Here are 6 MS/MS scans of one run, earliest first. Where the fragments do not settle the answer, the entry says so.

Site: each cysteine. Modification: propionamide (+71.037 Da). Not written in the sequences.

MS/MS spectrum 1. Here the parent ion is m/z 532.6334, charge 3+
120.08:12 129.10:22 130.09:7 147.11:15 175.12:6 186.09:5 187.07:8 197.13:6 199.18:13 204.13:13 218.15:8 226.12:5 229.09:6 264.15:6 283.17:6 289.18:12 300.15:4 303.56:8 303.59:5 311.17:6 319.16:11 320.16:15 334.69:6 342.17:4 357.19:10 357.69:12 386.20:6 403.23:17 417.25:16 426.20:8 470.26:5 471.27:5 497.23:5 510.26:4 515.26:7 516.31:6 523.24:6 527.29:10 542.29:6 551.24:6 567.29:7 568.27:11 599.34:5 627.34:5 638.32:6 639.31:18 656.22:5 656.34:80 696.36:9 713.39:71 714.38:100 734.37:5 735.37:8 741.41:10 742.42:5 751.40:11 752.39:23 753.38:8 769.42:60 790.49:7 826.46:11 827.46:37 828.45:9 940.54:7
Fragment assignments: y1 +K (147.11); y2 +A (218.15); y3 +A (289.18); y4 +N (403.23); y5 +L (516.31); y7 +N[Ammonia-loss]T (714.38); y7 2+ (357.69); y8 +I (827.46); y9 +L (940.54); b3 +KNN (357.19); b4 +L (470.26); b5 +G (527.29); b5 2+ (264.15); b6 +E (656.34); b7 +L (769.42); y1-H2O (129.10); y1-NH3 (130.09); y4-NH3 (386.20); y6-H2O (599.34); y7-H2O (696.36); b2-NH3 (226.12); b5-NH3 (510.26); b6-H2O (638.32); b6-NH3 (639.31); b6-NH3 2+ (320.16); b7-H2O (751.40); b7-NH3 (752.39); internal NA (186.09); internal GE (187.07); internal NN (229.09); internal LGE (300.15); internal NNL (342.17); internal N[Ammonia-loss]TLN (426.20)
Peptide matches: {"KNNLGELIN[Ammonia-loss]TLNAAK": "about even"}

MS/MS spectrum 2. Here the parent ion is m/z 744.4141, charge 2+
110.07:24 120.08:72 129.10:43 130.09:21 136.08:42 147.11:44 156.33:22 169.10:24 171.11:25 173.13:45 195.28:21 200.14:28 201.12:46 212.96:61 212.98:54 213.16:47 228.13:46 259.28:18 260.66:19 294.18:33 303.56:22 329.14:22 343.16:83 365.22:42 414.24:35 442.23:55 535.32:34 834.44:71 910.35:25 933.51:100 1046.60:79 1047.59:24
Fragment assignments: y1 +K (147.11); y2 +F (294.18); y3 +A (365.22); y5 +GI (535.32); y8 +NNA (834.44); y9 +V (933.51); y10 +L (1046.60); b3 +GGL (228.13); b4 +D (343.16); b5 +V (442.23); y1-H2O (129.10); y1-NH3 (130.09); a3 (200.14); a5 (414.24); internal GL (171.11); internal VL (213.16); Imm-F (120.08)
Peptide matches: {"GGLDVLVNNAGIAFK": "almost certain"}

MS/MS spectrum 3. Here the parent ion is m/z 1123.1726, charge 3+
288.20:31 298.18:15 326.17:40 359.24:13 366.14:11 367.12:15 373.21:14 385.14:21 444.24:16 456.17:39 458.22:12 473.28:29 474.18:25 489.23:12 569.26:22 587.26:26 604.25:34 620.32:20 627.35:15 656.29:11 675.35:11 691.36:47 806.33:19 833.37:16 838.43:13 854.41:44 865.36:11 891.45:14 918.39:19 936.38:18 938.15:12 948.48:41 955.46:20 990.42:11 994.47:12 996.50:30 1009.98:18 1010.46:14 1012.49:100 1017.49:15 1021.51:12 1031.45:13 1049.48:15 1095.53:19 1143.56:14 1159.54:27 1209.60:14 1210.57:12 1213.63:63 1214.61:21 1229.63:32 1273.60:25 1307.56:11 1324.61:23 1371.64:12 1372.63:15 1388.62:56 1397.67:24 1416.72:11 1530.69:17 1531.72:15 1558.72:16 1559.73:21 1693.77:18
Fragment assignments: y2 +LR (288.20); y3 +A (359.24); y4 +N (473.28); y5 +M[Oxidation] (620.32); y6 +A (691.36); y7 +Y (854.41); y8 +T (955.46); y9 +G (1012.49); y10 +F (1159.54); y11 +N (1273.60); y12 +D (1388.62); y14 +GI (1558.72); b5 (474.18); b6 +L (587.26); b8 +YD (865.36); b9 +A (936.38); b10 +I (1049.48); y6-CH4SO (627.35); y9-CH4SO (948.48); y9-H2O (994.47); y11-CH4SO (1209.60); b4-H2O (385.14); b5-H2O (456.17); b6-H2O (569.26); b9-H2O (918.39); b10-H2O (1031.45); y14 isotope (1559.73)
Peptide matches: {"EDSAALYDAIMNAGQEEGIDNFGTYAM[Oxidation]NALR selected as M+1": "highly likely"}

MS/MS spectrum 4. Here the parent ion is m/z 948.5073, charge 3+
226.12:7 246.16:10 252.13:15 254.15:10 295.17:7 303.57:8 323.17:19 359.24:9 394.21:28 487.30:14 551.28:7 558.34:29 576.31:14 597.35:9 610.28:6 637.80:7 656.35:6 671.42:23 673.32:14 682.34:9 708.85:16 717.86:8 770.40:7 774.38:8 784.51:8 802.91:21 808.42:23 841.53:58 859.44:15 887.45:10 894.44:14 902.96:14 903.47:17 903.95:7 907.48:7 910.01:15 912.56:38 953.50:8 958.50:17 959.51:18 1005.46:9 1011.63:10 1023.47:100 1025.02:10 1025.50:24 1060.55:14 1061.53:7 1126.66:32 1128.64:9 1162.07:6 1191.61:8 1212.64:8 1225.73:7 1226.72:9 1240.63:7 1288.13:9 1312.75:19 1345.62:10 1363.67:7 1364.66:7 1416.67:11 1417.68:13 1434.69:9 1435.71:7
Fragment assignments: y2 +AR (246.16); y3 +L (359.24); y4 +Q (487.30); y5 +A (558.34); y6 +L (671.42); y7 +L (784.51); y8 +G (841.53); y9 +A (912.56); y10 +V (1011.63); y11 +D (1126.66); y12 +V (1225.73); y13 +S (1312.75); y19 2+ (910.01); b3 +APG (226.12); b4 +P (323.17); b6 +EV (551.28); b11 (894.44); b12 +E (1023.47); b16 (1345.62); b17 +A (1416.67); b12-H2O (1005.46); a4 (295.17); internal PGP (252.13); internal PPGAA (394.21); b17 isotope (1417.68)
Peptide matches: {"APGPEVGASGAEPPGAALSVDVAGLLAQLAR selected as M+2": "almost certain"}

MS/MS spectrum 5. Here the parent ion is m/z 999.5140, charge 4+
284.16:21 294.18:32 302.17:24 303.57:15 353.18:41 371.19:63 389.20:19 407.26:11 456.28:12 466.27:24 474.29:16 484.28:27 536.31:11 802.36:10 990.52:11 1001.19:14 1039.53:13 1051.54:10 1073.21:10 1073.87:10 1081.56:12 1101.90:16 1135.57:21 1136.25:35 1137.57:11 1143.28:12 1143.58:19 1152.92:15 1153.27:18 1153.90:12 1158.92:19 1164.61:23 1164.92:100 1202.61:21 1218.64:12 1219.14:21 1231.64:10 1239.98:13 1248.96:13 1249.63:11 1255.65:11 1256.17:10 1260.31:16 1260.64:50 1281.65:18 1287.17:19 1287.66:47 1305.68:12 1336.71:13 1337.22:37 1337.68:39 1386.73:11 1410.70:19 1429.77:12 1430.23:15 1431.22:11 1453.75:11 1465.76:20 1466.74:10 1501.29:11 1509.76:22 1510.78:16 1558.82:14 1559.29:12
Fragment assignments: y2 +FK (294.18); y3 +L (407.26); y4 +E (536.31); y10 (1281.65); y11 +E (1410.70); y12 +V (1509.76); y21 2+ (1219.14); y22 2+ +H (1287.66); y24 2+ +VV (1386.73); y25 2+ +S (1430.23); y26 2+ +A (1465.76); y27 2+ +A (1501.29); y27 3+ (1001.19); y28 3+ +D (1039.53); y29 3+ +T (1073.21); y32 3+ +STS (1164.92); y33 3+ +I (1202.61); y34 3+ +S (1231.64); y35 3+ +S (1260.64); b3 +TLS (302.17); b4 +S (389.20); b3-H2O (284.16); b4-H2O (371.19); b5-H2O (484.28)
Peptide matches: {"TLSSISTSTDAASVVHSTDLVVEAIVENLQM[Oxidation]KN[Deamidated]ELFK selected as M+1": "about even", "TLSSISTSTDAASVVHSTDLVVEAIVEN[Deamidated]LQM[Oxidation]KNELFK selected as M+1": "less likely", "TLSSISTSTDAASVVHSTDLVVEAIVENLQ[Deamidated]M[Oxidation]KNELFK selected as M+1": "less likely"}

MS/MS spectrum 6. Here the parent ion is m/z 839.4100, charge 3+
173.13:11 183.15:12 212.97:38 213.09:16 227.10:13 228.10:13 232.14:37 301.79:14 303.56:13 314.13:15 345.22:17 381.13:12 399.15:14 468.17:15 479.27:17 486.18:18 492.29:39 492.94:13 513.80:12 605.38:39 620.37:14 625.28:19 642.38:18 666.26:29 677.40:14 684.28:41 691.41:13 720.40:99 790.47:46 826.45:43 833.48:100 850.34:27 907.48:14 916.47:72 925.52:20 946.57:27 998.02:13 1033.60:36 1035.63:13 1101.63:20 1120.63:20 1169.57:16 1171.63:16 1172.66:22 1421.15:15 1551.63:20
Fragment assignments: y2 +GR (232.14); y3 +L (345.22); y4 +F (492.29); y5 +L (605.38); y6 +D (720.40); y7 +L (833.48); y8 +I (946.57); y9 +S (1033.60); y10 +S (1120.63); y17 2+ (916.47); b4 (399.15); b5 +S (486.18); b7 +PT (684.28); b4-H2O (381.13); b5-H2O (468.17); b16-H2O (1551.63); internal PE (227.10); internal PES (314.13); internal PPSLDD (625.28)
Peptide matches: {"DGPESPTPPSLDDSSSILDLFLGR selected as M+1": "almost certain"}

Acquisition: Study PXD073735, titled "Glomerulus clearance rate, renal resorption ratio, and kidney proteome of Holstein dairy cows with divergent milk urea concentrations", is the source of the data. Derived from Bos taurus. Recorded for this sample: strain: German Holstein; material: kidney cortex and medulla; medium: total mixed ration, 15% crude protein. Proteins were cut into peptides with trypsin. The instrument was Q Exactive HF.